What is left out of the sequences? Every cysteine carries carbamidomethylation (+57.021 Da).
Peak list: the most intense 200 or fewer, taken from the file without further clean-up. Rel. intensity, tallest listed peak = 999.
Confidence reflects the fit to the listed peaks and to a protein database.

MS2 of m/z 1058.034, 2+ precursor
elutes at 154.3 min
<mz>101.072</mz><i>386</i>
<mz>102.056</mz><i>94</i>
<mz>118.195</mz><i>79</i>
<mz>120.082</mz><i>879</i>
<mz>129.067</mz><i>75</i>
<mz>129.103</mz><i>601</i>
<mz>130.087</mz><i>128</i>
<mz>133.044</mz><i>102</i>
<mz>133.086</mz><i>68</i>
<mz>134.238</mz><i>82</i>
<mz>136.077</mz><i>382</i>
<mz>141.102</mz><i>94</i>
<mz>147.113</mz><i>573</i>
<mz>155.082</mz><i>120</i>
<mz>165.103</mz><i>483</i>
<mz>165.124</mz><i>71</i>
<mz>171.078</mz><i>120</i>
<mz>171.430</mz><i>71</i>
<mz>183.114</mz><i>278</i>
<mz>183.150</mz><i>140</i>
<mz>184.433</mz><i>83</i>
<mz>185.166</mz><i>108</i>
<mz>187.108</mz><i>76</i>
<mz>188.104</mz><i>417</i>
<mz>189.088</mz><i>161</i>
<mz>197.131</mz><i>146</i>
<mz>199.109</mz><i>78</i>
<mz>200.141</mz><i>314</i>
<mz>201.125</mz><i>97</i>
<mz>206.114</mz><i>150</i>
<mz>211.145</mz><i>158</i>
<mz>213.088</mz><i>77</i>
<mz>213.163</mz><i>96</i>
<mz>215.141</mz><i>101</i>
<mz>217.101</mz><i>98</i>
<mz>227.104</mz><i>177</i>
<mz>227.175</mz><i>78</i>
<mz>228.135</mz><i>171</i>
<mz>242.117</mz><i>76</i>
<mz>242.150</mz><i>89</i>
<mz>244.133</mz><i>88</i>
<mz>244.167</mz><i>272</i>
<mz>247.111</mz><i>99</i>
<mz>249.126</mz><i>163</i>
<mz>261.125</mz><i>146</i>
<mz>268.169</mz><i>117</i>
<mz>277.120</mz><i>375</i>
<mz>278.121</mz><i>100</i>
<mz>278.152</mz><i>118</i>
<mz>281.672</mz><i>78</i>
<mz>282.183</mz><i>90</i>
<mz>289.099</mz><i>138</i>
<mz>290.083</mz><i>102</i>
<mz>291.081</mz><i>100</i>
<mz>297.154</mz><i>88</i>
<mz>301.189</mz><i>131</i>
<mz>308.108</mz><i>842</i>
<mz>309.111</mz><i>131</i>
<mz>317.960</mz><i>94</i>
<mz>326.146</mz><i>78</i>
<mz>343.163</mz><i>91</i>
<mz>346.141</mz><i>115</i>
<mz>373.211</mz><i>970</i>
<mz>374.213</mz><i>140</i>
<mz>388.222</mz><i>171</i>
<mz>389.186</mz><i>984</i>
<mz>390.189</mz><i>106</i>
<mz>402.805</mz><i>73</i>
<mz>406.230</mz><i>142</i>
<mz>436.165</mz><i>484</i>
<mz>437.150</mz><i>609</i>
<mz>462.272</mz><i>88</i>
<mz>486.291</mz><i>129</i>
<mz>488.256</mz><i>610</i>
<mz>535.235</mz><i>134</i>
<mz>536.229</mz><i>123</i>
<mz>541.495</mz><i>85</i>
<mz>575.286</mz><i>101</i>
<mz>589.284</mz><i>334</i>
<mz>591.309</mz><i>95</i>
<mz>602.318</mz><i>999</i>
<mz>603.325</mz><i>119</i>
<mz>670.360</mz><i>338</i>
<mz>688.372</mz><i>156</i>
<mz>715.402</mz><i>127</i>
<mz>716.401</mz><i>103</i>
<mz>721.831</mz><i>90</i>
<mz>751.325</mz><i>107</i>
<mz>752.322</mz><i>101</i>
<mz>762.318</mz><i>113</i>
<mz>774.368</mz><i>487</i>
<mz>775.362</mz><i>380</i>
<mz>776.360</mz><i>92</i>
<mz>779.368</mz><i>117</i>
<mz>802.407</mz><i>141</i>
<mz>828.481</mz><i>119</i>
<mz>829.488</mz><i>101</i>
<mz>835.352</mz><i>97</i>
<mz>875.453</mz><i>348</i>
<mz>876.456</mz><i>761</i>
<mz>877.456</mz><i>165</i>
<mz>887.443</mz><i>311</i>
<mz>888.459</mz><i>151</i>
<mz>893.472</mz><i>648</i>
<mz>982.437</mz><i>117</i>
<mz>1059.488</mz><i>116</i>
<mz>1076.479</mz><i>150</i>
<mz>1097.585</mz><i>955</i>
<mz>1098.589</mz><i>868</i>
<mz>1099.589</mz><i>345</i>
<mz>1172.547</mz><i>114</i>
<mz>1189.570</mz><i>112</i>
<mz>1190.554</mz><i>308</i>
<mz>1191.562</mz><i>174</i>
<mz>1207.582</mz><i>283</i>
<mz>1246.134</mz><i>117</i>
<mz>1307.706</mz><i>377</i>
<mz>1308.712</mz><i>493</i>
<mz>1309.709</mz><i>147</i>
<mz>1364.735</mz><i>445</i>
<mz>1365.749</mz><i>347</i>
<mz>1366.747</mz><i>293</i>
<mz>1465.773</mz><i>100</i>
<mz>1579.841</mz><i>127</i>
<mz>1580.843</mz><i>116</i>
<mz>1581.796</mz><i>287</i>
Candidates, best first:
  FCQ(deam)VNTGPLPLLGQSEPEK	more likely than not, 80%
  FCQVN(deam)TGPLPLLGQSEPEK	less likely, 10%
  FCQVNTGPLPLLGQSEPEK at M+1	less likely, 5%
Ions assigned for the leading candidate:
147.113	y_1
373.211	y_3
589.284	y_5
774.368	y_7
887.443	y_8
1097.585	y_10
1307.706	y_12
1364.735	y_13
1465.773	y_14
1579.841	y_15
308.108	b_2
437.150	b_3
536.229	b_4
129.103	y_1-H2O
130.087	y_1-NH3
343.163	int Q(deam)VN
101.072	imm(Q)
102.056	imm(E)
120.082	imm(F)
133.044	imm(C(cam))
309.111	b_2 iso1
374.213	y_3 iso1
1098.589	y_10 iso1
1099.589	y_10 iso2
1308.712	y_12 iso1
1309.709	y_12 iso2
1365.749	y_13 iso1
1366.747	y_13 iso2
1580.843	y_15 iso1

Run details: In terms of species, the sample is from Homo sapiens. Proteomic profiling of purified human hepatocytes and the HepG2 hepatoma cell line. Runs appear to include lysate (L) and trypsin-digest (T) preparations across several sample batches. The sample: method: Q Exactive, LC-MS/MS. Peptides were produced with trypsin as the protease. Fragmentation was done with HCD.